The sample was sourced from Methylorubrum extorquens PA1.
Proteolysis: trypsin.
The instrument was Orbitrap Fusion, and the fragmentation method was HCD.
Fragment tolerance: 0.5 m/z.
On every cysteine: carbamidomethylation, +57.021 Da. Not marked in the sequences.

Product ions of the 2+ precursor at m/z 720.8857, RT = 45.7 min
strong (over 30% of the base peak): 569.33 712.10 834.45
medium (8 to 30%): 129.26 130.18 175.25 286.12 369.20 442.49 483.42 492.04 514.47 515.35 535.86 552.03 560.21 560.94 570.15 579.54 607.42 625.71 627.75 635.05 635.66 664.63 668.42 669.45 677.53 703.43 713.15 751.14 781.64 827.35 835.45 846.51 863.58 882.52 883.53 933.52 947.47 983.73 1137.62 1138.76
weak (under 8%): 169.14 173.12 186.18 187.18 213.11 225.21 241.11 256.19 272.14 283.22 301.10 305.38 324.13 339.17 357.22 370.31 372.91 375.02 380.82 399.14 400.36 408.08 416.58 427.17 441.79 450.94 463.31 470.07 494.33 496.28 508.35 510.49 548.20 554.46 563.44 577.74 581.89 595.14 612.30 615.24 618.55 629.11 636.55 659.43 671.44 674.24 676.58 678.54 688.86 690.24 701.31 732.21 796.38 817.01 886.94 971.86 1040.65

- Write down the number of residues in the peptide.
  14 residues long.

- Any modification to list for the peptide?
  Negative.

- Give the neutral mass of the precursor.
  1439.757 Da, which is the difference m/z − 1.00728 multiplied by 2.

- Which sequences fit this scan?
  ATMPGTTIVSIGHR, 99%

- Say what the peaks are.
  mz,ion
569.33,y5
712.10,precursor-H2O++
668.42,y6
570.15,y5 13C
1137.62,y11
882.52,y8
635.05,y12++
369.20,y3
175.25,y1
286.12,b3-H2O
883.53,y8 13C
669.45,y6 13C
1138.76,y11 13C
1040.65,y10
441.79,y8++
173.12,b2

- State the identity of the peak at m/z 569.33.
  m/z 569.33 is y5: the last 5 residues (SIGHR), charge 1+.

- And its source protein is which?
  ABC transporter ATP-binding protein/permease (KEC54_25770, A0AAX3WI68), residues 658 to 671 (not unique: other genes encoding it, 2).

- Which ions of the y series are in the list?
  y1, y3, y5, y6, y8, y10, y11 and y12.

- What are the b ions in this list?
  b2.